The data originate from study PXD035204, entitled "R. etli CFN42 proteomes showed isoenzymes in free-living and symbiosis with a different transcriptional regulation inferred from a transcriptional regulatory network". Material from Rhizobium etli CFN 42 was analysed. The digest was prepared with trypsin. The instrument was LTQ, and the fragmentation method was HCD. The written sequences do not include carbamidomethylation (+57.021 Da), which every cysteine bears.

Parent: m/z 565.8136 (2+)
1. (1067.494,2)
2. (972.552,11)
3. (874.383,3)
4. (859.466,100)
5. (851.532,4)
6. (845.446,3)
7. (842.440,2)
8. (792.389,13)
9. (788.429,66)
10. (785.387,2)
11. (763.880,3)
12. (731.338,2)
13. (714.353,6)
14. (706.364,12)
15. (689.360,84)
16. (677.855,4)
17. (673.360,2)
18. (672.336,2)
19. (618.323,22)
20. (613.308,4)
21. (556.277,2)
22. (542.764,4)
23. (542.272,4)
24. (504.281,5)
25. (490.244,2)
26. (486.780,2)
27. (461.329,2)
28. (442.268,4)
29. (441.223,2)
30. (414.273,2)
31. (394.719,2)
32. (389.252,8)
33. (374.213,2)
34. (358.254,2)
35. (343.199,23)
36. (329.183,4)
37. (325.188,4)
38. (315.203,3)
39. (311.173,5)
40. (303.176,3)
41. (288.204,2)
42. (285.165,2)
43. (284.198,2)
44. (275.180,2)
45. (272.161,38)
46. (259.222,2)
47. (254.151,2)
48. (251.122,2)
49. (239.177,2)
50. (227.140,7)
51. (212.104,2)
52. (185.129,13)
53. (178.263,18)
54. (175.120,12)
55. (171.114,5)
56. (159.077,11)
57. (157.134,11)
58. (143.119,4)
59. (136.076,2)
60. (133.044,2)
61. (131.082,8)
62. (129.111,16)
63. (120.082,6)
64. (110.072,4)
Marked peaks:
  131.08 a2
  143.12 internal AV-CO
  157.13 internal AI-CO
  159.08 b2
  171.11 internal AV
  175.12 y1
  185.13 internal AI
  254.15 b3-H2O
  272.16 b3
  284.20 internal IAV
  288.20 y2
  315.20 a4
  325.19 b4-H2O
  343.20 b4
  389.25 y3
  394.72 y7++
  414.27 a5
  442.27 b5
  486.78 y9++
  504.28 y4
  618.32 y5
  672.34 y6-NH3
  689.36 y6
  788.43 y7
  842.44 y8-NH3
  859.47 y8
  972.55 y9
Top candidate: SAIAVANDTLR (99%)
Modifications: none | Formula: C47H83N15O17 | Calculated mass: 1129.6091 Da | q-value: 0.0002 | Protein match: Lipase protein (RHE_CH03106, Q2K5L4) | Location: 322-332 | Species: Rhizobium etli | Precursor neutral mass: 1129.613 Da